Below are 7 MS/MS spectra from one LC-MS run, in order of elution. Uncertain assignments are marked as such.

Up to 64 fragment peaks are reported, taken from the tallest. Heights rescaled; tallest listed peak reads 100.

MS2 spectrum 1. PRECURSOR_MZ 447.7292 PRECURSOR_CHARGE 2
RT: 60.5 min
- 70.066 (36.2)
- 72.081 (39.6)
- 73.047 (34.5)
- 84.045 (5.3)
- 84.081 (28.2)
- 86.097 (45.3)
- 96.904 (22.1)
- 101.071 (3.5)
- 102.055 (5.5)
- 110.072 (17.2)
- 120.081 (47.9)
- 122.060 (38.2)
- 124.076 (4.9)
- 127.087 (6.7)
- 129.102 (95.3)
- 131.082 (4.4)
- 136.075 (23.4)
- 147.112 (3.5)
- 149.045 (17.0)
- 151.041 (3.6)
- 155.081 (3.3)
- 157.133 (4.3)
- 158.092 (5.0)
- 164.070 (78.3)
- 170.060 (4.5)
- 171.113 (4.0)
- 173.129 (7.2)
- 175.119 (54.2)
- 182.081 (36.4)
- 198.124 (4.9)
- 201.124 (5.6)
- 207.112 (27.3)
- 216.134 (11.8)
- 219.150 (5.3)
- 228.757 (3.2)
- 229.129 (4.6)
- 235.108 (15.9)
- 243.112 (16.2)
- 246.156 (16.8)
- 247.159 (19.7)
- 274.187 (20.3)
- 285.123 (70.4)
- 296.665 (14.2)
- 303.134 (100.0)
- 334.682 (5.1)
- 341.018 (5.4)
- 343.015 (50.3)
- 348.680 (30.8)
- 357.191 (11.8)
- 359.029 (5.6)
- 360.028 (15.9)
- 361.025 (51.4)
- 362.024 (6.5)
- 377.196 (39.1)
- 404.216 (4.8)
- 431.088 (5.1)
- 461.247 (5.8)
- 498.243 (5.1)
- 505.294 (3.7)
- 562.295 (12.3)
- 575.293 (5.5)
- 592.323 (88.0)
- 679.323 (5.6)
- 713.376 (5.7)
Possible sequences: none found

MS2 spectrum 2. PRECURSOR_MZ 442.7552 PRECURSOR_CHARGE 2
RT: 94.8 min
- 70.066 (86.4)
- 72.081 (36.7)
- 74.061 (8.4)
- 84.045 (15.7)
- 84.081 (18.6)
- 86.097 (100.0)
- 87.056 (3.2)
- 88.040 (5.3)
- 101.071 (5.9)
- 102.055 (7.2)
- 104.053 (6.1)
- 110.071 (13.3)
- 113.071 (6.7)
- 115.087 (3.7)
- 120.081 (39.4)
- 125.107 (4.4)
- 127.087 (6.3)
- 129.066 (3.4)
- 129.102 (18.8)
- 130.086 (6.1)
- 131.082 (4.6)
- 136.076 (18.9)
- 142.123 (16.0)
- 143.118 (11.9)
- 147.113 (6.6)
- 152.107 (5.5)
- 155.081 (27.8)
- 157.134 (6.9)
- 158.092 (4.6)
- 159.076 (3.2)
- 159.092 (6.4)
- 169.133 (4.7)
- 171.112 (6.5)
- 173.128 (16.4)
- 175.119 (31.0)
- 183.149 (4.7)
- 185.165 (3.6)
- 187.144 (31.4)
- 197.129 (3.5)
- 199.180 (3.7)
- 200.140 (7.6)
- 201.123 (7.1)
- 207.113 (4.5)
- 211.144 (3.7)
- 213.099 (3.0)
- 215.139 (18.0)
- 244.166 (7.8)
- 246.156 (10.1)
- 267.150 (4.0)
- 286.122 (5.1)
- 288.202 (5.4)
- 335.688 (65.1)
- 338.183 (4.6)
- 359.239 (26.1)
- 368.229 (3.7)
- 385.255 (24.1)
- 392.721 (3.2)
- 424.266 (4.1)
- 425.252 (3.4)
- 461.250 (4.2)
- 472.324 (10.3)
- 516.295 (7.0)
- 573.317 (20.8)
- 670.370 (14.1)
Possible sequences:
- LTPGMPLR (prob. 95%)
Monoisotopic mass: 883.4950 Da | Order not shown by the fragments: L1-T2
Matched peaks:
immonium P: 70.07
immonium T: 74.06
immonium L/I: 86.10
immonium M: 104.05
int PG-CO: 127.09
int PG: 155.08
y1-NH3: 158.09
y1: 175.12
int PL-CO: 183.15
a2: 187.14
b2-H2O: 197.13
int PL: 211.14
b2: 215.14
int PGM: 286.12
y2: 288.20
y6(2+): 335.69
y3-NH3: 368.23
y3: 385.26
y4: 516.30
y5: 573.32
y6: 670.37

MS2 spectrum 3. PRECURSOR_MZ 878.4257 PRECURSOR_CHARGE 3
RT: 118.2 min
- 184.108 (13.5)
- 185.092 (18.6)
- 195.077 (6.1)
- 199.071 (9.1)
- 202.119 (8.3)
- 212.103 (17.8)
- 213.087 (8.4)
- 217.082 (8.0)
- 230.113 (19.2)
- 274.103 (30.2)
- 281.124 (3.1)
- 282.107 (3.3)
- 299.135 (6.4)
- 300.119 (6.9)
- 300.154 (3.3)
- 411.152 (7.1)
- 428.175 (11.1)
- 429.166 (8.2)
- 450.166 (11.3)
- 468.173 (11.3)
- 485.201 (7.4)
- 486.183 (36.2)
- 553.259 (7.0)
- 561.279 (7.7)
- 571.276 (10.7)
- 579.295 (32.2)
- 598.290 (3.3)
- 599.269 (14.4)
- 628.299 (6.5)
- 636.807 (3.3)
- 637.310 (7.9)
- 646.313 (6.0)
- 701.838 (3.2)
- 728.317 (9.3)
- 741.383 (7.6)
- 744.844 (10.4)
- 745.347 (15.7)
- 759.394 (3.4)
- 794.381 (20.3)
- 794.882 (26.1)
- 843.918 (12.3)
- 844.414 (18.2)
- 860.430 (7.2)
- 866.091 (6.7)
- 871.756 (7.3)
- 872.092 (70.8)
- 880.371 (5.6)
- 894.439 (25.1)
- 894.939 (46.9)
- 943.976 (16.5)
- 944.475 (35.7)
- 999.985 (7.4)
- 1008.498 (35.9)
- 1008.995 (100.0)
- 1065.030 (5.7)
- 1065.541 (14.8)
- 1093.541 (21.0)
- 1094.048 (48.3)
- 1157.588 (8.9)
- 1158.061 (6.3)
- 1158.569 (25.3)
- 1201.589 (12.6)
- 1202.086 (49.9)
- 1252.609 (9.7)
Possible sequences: not identified

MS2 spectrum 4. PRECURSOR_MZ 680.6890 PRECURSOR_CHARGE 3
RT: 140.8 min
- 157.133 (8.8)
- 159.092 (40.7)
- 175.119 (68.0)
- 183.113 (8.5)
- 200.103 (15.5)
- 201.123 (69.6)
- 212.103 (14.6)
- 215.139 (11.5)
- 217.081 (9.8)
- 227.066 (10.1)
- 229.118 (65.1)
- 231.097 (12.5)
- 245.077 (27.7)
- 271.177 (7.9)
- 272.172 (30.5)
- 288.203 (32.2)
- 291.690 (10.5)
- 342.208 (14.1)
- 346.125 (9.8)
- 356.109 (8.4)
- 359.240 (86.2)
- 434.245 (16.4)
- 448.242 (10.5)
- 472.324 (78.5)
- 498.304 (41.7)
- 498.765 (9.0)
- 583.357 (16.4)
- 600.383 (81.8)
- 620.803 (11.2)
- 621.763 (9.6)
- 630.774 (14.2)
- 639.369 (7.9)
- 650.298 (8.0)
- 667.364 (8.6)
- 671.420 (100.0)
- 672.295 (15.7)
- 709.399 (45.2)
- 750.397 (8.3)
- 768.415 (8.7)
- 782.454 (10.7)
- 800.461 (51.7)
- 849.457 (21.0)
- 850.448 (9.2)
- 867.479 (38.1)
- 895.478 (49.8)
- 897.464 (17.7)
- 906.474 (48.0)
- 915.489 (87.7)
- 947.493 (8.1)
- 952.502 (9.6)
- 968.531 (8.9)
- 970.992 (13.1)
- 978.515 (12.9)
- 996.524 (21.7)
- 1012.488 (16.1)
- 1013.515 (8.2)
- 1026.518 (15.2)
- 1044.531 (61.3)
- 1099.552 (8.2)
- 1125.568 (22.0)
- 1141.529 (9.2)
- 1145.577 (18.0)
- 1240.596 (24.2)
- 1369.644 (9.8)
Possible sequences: not identified

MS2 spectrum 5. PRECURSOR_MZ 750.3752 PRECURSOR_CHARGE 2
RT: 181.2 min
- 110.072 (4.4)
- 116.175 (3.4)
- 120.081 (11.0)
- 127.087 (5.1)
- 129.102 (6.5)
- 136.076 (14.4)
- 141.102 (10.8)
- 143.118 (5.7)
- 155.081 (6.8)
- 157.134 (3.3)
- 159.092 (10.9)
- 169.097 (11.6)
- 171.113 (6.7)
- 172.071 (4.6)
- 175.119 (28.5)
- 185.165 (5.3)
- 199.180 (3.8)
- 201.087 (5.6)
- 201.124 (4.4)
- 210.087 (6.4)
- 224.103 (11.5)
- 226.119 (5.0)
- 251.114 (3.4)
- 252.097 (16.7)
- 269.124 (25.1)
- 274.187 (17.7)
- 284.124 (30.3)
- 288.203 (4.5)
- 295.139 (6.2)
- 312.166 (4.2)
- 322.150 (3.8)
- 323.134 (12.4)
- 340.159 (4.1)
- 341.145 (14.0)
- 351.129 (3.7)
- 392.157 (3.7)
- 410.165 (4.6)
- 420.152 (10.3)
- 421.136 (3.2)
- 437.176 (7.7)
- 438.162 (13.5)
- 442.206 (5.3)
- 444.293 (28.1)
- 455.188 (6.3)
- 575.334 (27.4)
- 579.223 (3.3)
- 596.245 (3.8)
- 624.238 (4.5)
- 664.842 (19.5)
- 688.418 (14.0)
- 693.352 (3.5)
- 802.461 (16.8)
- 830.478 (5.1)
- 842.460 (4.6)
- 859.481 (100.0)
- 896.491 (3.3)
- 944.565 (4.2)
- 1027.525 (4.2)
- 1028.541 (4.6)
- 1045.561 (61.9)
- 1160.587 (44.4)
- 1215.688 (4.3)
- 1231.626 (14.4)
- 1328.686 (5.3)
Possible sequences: none found

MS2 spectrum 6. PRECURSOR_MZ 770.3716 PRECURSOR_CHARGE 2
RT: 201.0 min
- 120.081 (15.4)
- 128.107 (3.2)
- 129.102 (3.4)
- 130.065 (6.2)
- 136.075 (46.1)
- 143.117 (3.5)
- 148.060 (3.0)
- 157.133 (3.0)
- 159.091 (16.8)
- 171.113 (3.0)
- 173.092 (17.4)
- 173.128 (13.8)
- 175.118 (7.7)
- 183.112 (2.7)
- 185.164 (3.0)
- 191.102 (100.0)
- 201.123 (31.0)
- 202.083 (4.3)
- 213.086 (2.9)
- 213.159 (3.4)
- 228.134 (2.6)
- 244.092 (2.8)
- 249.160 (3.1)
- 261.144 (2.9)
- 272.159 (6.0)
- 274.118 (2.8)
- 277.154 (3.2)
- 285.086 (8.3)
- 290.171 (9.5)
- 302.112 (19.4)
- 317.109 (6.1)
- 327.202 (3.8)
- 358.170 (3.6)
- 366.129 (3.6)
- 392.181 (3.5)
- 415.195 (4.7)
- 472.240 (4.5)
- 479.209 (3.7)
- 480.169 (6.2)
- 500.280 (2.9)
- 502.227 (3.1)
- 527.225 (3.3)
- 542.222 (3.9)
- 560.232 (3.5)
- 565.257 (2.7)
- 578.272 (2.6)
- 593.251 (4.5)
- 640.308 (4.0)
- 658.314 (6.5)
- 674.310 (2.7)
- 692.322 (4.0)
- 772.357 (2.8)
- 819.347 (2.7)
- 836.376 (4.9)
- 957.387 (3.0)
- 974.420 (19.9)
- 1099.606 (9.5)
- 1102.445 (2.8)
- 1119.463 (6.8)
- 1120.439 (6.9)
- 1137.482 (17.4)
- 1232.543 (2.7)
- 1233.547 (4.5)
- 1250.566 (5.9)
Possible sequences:
- WDLSGVNSDYIVTA (prob. 99%)
Monoisotopic mass: 1538.7253 Da | Order not shown by the fragments: W1-D2, G5-V6, S8-D9, T13-A14
Matched peaks:
immonium Y: 136.08
immonium W: 159.09
y2-H2O: 173.09
int LS-CO: 173.13
int LS-H2O: 183.11
int IV-CO: 185.16
y2: 191.10
int LS: 201.12
int NS: 202.08
int IV: 213.16
int YI-CO: 249.16
y3-H2O: 272.16
a2: 274.12
int YI: 277.15
y3: 290.17
b2: 302.11
int NSD: 317.11
int SGVN: 358.17
int SDY: 366.13
int DYI: 392.18
b3: 415.20
int SDYI: 479.21
int NSDY: 480.17
b4: 502.23
b6-H2O: 640.31
b6: 658.31
b7: 772.36
b9-NH3: 957.39
b9: 974.42
b10-H2O: 1119.46
b10: 1137.48
b11-H2O: 1232.54
b11-NH3: 1233.55
b11: 1250.57

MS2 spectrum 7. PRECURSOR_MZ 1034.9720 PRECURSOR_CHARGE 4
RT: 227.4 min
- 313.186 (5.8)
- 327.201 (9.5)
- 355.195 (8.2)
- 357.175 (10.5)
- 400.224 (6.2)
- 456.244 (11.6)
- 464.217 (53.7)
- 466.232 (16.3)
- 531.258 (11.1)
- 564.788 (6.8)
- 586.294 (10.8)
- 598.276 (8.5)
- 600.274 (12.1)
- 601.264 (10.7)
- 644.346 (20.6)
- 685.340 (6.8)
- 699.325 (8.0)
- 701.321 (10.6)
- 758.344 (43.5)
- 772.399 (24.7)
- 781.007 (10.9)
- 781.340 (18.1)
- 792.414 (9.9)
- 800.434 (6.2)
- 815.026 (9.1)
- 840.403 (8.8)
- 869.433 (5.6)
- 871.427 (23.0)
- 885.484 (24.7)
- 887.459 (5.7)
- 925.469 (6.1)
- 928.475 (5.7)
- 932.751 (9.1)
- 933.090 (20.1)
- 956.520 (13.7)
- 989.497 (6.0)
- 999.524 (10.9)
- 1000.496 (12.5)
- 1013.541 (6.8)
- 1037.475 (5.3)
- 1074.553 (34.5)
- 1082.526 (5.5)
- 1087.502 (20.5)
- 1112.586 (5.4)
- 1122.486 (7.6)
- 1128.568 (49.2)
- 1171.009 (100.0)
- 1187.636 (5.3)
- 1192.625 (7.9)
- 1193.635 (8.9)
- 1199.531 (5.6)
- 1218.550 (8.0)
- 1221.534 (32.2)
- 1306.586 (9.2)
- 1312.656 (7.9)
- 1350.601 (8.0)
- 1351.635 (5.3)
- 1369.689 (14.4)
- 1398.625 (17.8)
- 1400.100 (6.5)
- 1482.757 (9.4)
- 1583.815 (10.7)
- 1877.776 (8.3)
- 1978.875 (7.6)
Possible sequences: no confident match

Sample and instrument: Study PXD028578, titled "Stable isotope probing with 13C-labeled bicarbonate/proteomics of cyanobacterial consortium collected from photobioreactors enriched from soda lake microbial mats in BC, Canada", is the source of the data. Sample from Phormidium sp. OSCR. Conditions of this sample: material: cell pellet; treatment: 13C-bicarbonate (2% 13C); setting: stirred photobioreactor, 16:8 h light:dark. Enzyme: trypsin. Fragmentation: HCD; instrument: Q Exactive.